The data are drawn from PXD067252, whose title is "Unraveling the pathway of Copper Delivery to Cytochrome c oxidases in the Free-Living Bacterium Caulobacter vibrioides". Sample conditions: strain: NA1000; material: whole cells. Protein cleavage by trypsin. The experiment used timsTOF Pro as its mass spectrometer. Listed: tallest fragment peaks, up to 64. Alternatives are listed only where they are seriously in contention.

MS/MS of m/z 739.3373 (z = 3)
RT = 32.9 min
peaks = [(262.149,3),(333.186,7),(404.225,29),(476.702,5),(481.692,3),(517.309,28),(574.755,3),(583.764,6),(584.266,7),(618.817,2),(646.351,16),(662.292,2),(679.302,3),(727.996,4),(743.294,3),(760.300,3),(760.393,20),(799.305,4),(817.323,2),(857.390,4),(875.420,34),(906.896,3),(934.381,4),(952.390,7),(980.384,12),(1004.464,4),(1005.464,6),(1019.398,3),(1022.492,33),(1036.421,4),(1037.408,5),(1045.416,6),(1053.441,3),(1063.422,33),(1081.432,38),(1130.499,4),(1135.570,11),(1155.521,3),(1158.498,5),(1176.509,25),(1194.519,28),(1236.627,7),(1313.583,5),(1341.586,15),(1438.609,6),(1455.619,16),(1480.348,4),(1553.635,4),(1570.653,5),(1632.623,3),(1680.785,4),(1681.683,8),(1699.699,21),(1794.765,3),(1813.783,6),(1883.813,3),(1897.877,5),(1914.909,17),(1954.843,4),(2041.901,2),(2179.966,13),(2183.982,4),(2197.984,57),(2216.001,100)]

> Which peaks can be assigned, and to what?
262.149 is y2 +SR; 333.186 is y3 +A; 404.225 is y4 +A; 517.309 is y5 +I; 646.351 is y6 +E; 760.393 is y7 +N; 875.420 is y8 +D; 1022.492 is y9 +F; 1135.570 is y10 +L; 1236.627 is y11 +T; 618.817 is y11++; 1680.785 is y15; 1914.909 is y17 +PH; 760.300 is b7; 817.323 is b8 +G; 980.384 is b9 +Y; 1081.432 is b10 +T; 1194.519 is b11 +L; 1341.586 is b12 +F; 1570.653 is b14 +DN; 1699.699 is b15 +E; 906.896 is b16++ +I; 1883.813 is b17 +A; 1954.843 is b18 +A; 2041.901 is b19 +S; 1004.464 is y9-H2O; 1005.464 is y9-NH3; 1897.877 is y17-NH3; 799.305 is b8-H2O; 481.692 is b9-H2O++; 1063.422 is b10-H2O; 1176.509 is b11-H2O; 662.292 is b12-H2O++; 1438.609 is b13-H2O; 1553.635 is b14-NH3; 1681.683 is b15-H2O; 1794.765 is b16-H2O; 952.390 is a9; 1053.441 is a10; 1313.583 is a12; 2216.001 is prec

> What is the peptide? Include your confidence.
EGDPHSHGYTLFDNEIAASR
Match confidence: firm